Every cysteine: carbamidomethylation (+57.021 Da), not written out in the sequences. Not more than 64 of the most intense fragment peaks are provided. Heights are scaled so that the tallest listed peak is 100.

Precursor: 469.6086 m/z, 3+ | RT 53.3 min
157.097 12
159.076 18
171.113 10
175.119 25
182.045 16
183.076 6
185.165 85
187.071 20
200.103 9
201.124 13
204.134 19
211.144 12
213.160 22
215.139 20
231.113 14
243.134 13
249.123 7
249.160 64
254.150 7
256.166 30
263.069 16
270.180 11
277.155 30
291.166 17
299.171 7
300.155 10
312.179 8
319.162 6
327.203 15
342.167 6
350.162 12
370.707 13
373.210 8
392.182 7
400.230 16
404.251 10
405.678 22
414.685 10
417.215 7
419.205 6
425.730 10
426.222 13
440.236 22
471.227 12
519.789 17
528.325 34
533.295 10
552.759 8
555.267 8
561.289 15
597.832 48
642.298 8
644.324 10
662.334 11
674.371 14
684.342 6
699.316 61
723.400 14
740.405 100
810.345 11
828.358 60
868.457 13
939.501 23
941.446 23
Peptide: VIGVVAQPDKPAGR
Chance of being right: 99%
Molecular formula: C62H107N19O18 | Theoretical neutral mass: 1405.8041 Da | Precursor error: -0.1 ppm | Cleavages seen: 9 of 13 | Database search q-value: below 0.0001 | From protein: Methionyl-tRNA formyltransferase (fmt, O67890) | Protein positions: 26-39 | Species: Aquifex aeolicus | Neutral mass: 1405.804 Da
Explained peaks:
740.41 → y_7
185.17 → a_2
597.83 → y_12++
528.33 → y_5
256.17 → internal GVV
175.12 → y_1
939.50 → y_9
213.16 → b_2
519.79 → y_10++
400.23 → y_4
327.20 → internal GVVA
370.71 → y_7++
426.22 → y_8-NH3++
868.46 → y_8
270.18 → b_3
425.73 → y_8-H2O++
299.17 → internal VAQ
Looks chimeric with: ADLYLEGSDQHR (3+, m/z 468.56): b_2 187.07, b_3 300.16, y_2 312.18, y_3 440.24, y_4 555.27, y_5 642.30, y_6 699.32, y_7 828.36, y_8 941.45

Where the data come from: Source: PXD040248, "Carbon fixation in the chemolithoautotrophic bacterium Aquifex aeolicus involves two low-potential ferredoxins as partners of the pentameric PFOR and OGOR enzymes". The sample is from Aquifex aeolicus. Recorded for this sample: strain: VF5; material: cells; medium: SME mineral medium with thiosulfate under H2/CO2; time: late exponential phase; extract: total protein extract (5% SDS), S-Trap digestion. Digestion of the proteins employed trypsin. MS instrument: Q Exactive | fragmentation: HCD.